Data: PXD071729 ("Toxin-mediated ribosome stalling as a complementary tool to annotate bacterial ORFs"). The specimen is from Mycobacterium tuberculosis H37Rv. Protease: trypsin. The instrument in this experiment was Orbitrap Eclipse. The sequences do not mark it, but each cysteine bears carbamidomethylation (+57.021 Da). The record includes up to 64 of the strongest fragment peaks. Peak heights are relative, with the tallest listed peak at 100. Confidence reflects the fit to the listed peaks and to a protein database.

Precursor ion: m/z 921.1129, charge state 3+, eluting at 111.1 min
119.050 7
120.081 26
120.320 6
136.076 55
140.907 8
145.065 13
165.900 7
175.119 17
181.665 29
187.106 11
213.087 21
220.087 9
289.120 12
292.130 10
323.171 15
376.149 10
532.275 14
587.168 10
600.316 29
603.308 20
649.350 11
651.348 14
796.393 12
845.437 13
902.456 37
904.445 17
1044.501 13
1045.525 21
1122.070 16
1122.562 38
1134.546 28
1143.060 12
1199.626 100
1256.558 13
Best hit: (+42.01)-TYPDPPQTGLSDFTPSLGELALEDR [0.90]
Chemical formula: C122H185N29O44
Precursor mass error: +1.4 ppm
Explained intensity: 63%
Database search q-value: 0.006
Source protein: GTPase HflX (hflX, O33230)
Observed mass: 2760.317 Da
Order not shown by the fragments: T1-D4, P5-T14, P15-L17, E19-L20, L22-D24
Labelled peaks: [(120.08, "Imm-F"), (136.08, "Imm-Y"), (175.12, "y1"), (213.09, "internal PD"), (289.12, "b2-H2O"), (323.17, "internal PPQ"), (376.15, "internal YPD"), (532.28, "y4"), (600.32, "y11 2+"), (603.31, "y5"), (845.44, "y7"), (902.46, "y8"), (1122.07, "y21 2+"), (1122.56, "y21 2+ isotope"), (1199.63, "y11")]